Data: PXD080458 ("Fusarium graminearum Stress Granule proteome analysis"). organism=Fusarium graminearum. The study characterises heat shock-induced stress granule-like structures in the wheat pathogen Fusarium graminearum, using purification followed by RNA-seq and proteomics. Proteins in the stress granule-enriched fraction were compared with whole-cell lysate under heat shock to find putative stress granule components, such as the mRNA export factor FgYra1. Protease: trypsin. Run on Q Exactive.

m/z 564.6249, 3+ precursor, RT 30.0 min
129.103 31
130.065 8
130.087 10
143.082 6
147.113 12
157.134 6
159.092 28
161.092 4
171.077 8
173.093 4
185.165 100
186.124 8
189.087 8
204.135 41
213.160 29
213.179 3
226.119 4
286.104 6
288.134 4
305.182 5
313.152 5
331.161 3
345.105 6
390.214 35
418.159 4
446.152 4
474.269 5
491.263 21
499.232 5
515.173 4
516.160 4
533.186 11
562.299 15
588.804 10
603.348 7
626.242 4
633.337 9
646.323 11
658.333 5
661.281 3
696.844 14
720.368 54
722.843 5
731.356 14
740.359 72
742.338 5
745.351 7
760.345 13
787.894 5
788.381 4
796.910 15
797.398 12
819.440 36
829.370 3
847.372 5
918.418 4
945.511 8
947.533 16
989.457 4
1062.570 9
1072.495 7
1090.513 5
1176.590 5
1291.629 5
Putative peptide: VLSTDNDKVSAATWGK - 99%
Modified residues: none
Calculated mass: 1690.8526 Da
Share of listed intensity explained: 78%
Backbone bonds with an ion: 14 of 15
Protein: PCI domain-containing protein (FUG_LOCUS356035, A0A4E9DZ36)
Protein's organism: Gibberella zeae
Observed mass: 1690.853 Da
What each peak is:
129.103 y1-H2O
130.087 y1-NH3
143.082 int(AA)
147.113 y1
159.092 immonium W
161.092 int(ST-CO)
171.077 int(ST-H2O)
173.093 int(AT)
185.165 a2
186.124 y2-H2O
189.087 int(ST)
204.135 y2
213.160 b2
288.134 int(TW)
331.161 int(SAAT)
345.105 int(DND)
390.214 y3
418.159 int(STDN)
446.152 int(TDND)
474.269 y9++
491.263 y4
562.299 y5
588.804 y11++
633.337 y6
646.323 y12++
696.844 y13++
720.368 y7
731.356 y14-H2O++
740.359 y14++
787.894 y15-H2O++
788.381 y15-NH3++
819.440 y8
947.533 y9
1062.570 y10
1291.629 y12